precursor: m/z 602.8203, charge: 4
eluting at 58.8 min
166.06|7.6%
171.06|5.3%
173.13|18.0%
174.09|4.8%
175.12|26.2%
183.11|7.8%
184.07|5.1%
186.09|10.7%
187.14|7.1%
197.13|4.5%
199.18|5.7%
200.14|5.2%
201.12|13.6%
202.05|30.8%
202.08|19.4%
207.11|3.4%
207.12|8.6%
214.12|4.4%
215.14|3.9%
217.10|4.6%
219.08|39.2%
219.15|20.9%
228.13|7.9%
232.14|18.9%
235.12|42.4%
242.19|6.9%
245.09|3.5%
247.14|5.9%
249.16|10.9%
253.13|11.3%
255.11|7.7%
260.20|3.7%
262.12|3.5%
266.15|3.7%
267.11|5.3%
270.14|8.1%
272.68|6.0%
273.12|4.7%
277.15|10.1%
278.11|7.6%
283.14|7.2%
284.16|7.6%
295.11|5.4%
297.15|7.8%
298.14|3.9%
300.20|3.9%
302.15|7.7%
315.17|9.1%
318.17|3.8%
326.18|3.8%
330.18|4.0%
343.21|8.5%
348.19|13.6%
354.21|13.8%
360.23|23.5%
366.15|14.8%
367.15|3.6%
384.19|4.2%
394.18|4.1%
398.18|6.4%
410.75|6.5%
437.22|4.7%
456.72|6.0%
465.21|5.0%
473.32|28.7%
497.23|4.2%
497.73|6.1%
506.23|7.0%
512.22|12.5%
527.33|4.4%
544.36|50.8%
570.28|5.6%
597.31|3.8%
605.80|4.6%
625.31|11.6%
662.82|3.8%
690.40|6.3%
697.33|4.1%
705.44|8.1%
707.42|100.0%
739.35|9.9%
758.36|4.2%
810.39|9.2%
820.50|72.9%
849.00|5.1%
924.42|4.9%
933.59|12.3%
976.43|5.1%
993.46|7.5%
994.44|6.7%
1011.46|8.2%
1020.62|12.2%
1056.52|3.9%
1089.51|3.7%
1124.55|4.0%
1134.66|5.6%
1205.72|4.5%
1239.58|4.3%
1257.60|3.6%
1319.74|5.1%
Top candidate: AM[Oxidation]FVPHYNLNANSIIYALKGR
Estimated probability: 0.50
Runners-up: AM[Oxidation]FVPHYNLNANSILYALKGR - 0.50
The sequence fits with Ile and with Leu.
Precursor neutral mass: 2407.252 Da
Fragment ions (first sequence):
173.13  internal SI-28
174.09  internal NS-28
175.12  y_1
183.11  internal SI-18
184.07  internal NS-18
186.09  internal NA
197.13  internal VP
200.14  internal NL-28
201.12  internal SI
202.08  internal NS
207.12  internal PH-28
219.08  b_2
219.15  internal FV-28
228.13  internal NL
232.14  y_2
235.12  internal PH
242.19  internal LK
247.14  internal FV
249.16  internal IY-28
255.11  internal ANS-18
267.11  internal M[Oxidation]F-28
272.68  y_5^2+
273.12  internal ANS
277.15  internal IY
278.11  internal YN
295.11  internal M[Oxidation]F
297.15  internal NSI-18
302.15  b_3-64
315.17  internal NSI
343.21  y_3-17
348.19  internal IYA
354.21  y_6^2+
360.23  y_3
366.15  b_3
394.18  internal M[Oxidation]FV
398.18  internal PHY
410.75  y_7^2+
437.22  a_4
465.21  b_4
473.32  y_4
512.22  internal PHYN
527.33  y_5-17
544.36  y_5
625.31  internal PHYNL
707.42  y_6
739.35  internal PHYNLN
820.50  y_7
933.59  y_8
976.43  b_8
1020.62  y_9
1089.51  b_9
1134.66  y_10
1319.74  y_12

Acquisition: The proteins underwent trypsin digestion. Dissociation method: HCD.